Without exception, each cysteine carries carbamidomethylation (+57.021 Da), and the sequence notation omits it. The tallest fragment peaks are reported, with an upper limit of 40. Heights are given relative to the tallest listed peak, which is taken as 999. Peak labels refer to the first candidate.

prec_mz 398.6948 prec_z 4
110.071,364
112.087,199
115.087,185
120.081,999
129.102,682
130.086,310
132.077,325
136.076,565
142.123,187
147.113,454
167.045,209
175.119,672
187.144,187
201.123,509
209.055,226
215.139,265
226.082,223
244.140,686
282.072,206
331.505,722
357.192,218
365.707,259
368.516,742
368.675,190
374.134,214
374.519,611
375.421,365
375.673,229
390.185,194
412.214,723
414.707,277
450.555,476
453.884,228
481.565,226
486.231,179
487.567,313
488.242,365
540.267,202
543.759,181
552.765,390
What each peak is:
y1: 175.12
y5++: 365.71
y5+++: 244.14
y7+++: 331.51
y8+++: 374.52
y9+++: 412.21
y10+++: 450.56
y5-NH3++: 357.19
y6-NH3++: 414.71
y7-NH3++: 488.24
y8-NH3++: 552.77
b2-NH3: 226.08
immonium R-NH3: 112.09
immonium F: 120.08
Proposed peptides:
1) NQDLEFDRNRER | 95%
PTMs: none
Chemical formula: C64H102N24O24
Theoretical neutral mass: 1590.7499 Da
Mass error: +0.1 ppm
Matched intensity: 46%
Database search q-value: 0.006
Precursor neutral mass: 1590.750 Da
Order not fixed by the main ion series: N1-Q2, F6-D7, R8-E11

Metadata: The sample was obtained from Sparus aurata. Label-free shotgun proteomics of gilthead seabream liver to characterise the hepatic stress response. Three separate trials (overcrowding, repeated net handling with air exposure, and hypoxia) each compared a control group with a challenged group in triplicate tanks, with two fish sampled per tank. Sample details: material: liver; trial: overcrowding; time: 54 days. The sample was digested using trypsin. The instrument was Q Exactive.